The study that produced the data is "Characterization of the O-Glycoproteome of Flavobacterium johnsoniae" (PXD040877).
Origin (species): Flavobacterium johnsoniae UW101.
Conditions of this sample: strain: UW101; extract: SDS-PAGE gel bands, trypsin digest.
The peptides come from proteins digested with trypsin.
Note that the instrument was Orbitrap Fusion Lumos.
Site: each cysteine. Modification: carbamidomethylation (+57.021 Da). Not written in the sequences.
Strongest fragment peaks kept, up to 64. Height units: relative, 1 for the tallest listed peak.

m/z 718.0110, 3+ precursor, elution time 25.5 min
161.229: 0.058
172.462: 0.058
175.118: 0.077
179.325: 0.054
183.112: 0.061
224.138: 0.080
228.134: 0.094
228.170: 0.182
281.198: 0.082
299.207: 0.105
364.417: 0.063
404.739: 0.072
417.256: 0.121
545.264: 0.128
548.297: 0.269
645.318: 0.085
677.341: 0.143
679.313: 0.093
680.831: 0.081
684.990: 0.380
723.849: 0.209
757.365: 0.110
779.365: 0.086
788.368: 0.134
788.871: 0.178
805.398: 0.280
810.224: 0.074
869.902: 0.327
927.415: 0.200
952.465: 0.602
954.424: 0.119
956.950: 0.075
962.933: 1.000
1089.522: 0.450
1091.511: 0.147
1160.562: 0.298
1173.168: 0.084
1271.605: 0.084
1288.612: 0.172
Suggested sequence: VKADYESAQAHFQEMKNR [0.99]
Intensity explained: 80%
From protein: Secretion protein HlyD family protein (Fjoh_1354, A5FK85)
Residues the ladder does not order: S7-A8, K16-N17
Ions assigned:
* 175.12 = y1
* 228.17 = b2
* 281.20 = b3-H2O
* 299.21 = b3
* 417.26 = y3
* 545.26 = y8++
* 548.30 = y4
* 677.34 = y5
* 684.99 = y17+++
* 723.85 = y12++
* 779.37 = y13-H2O++
* 788.37 = y13++
* 788.87 = y13++ 13C
* 805.40 = y6
* 869.90 = y14++
* 927.42 = y15++
* 952.47 = y7
* 954.42 = y16-NH3++
* 962.93 = y16++
* 1089.52 = y8
* 1160.56 = y9
* 1288.61 = y10